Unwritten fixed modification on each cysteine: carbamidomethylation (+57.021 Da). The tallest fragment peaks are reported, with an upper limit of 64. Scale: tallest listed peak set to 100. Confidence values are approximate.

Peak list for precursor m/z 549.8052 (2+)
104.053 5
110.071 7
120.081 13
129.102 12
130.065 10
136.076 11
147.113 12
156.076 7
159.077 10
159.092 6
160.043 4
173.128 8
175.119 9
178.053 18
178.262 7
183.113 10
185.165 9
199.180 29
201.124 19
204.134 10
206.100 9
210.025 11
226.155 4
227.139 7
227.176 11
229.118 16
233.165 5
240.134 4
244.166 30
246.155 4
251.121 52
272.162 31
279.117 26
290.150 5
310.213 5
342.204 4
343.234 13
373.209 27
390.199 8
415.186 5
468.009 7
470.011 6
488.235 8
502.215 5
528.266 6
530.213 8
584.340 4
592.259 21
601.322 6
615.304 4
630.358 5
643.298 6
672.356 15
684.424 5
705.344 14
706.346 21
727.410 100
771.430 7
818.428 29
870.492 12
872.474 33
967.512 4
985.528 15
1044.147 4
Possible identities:
- LDGEDIIVPK - 0.99
Precursor mass error: -0.9 ppm | Explained intensity: 21% | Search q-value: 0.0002 | Protein: Tip-associated protein (Nxf2, Q4ZGD8) | Organism: Mus musculus | Order taken from the database: G3-E4
Peak identities: 244.166 -> y2, 201.124 -> a2, 229.118 -> b2, 985.528 -> y9, 343.234 -> y3, 129.102 -> y1-H2O, 870.492 -> y8, 147.113 -> y1, 530.213 -> b5, 227.139 -> y2-NH3, 643.298 -> b6, 415.186 -> b4, 684.424 -> y6, 502.215 -> a5, 967.512 -> y9-H2O, 226.155 -> y2-H2O, 615.304 -> a6

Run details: Material from Mus musculus was analysed. Sample details: strain: EGFP-SSC cell line; material: spermatogonial stem cell lysate; treatment: H3K9me2 peptide bait; time: 48 h differentiation co-culture; extract: biotin-streptavidin peptide pull-down, on-bead digest. For digestion, trypsin was used. Analysis was carried out on Orbitrap Fusion Lumos. The peak lists were processed by MaxQuant, which moves fragments of known charge to their 1+ m/z.